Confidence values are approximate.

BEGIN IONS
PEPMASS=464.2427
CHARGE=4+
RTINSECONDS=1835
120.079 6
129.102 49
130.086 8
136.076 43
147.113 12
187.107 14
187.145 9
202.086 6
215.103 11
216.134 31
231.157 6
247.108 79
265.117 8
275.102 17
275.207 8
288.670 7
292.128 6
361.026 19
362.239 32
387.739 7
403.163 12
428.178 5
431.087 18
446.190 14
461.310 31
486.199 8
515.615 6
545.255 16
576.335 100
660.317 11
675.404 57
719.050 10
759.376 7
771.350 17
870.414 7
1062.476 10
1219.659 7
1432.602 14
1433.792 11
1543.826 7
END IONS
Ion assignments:
y5+ 576.335
y6+ 675.404
y1-H2O+ 129.102
Imm-Y 136.076
y3+ 362.239
y4+ 461.310
int(SK) 216.134
b2-H2O+ 275.102
int(KDSD) 446.190
int(VS) 187.107
b3-H2O+ 403.163
y1+ 147.113
int(DV) 215.103
y13+ 1433.792
b9-H2O+ 1062.476
a2+ 265.117
y2+ 275.207
y1-NH3+ 130.086
y5++ 288.670
y14-H2O+ 1543.826
y7++ 387.739
y11+ 1219.659
int(YQ) 292.128
y4++ 231.157
Call: EYQTIKDSDVVDVSKK
Assignment confidence: near certain
Could also be: nothing close
Chemical formula: C80H132N20O30; Theoretical neutral mass: 1852.9418 Da; Backbone bonds with an ion: 9 of 15; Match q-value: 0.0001; Protein match: Multidrug resistance protein 1 (PF3D7_0523000, Q7K6A5); Position in protein: 523-538; Organism: Plasmodium falciparum

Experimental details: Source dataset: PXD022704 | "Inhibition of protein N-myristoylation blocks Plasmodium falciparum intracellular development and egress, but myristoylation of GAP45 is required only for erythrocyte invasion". Sample origin: Plasmodium falciparum 3D7. Sample details: strain: 3D7; material: schizont-stage parasites (saponin-lysed infected erythrocytes); treatment: vehicle (DMSO); time: 11 hours labelling, 34 to 45 hours post-invasion; medium: RPMI 1640 with Albumax II; extract: YnMyr-labelled proteins, neutravidin enriched. The peptides come from proteins digested with trypsin. Measurements were performed with Q Exactive as the instrument.